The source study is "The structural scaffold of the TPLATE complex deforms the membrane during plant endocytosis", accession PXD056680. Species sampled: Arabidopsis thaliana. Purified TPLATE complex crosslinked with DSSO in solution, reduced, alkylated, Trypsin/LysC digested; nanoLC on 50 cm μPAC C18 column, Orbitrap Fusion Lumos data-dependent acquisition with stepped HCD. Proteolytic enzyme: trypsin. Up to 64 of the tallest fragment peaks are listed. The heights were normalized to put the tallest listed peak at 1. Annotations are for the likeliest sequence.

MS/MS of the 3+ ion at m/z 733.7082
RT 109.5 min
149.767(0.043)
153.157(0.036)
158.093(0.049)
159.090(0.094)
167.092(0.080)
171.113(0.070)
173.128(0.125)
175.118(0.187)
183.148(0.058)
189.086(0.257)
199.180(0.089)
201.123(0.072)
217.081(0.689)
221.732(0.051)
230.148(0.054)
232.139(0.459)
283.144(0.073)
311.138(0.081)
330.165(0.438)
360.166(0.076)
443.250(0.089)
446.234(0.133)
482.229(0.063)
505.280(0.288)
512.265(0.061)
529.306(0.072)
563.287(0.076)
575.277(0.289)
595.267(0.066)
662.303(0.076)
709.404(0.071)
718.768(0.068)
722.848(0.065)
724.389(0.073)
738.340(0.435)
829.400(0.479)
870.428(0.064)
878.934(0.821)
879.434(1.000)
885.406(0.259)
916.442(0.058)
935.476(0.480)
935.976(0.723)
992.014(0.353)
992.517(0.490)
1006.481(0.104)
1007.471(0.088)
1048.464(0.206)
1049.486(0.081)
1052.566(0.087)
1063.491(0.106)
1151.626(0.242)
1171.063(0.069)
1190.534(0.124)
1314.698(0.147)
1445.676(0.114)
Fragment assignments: y1+ 175.118, y2+ 232.139, y4+ 446.234, y5+ 575.277, y6+ 738.340, y7+ 885.406, y8+ 1048.464, y14++ 829.400, y15++ 878.934, y16++ 935.476, y17++ 992.014, b2+ 217.081, b3+ 330.165, b4+ 443.250, b10+ 1052.566, b11+ 1151.626, b12+ 1314.698, y1-NH3+ 158.093, y15-NH3++ 870.428, a2+ 189.086, int AV 171.113, int YF-CO 283.144, int YF 311.138, y15++ 13C 879.434, y16++ 13C 935.976, y17++ 13C 992.517
Match: SELIVGRPEAVYFYEVDGR [confident, 99%]
Elemental formula: C100H151N25O31; Mass error: +0.9 ppm; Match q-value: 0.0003; Measured neutral mass: 2198.103 Da; Stretches of unproven order: S1-E2, G6-A10, V16-D17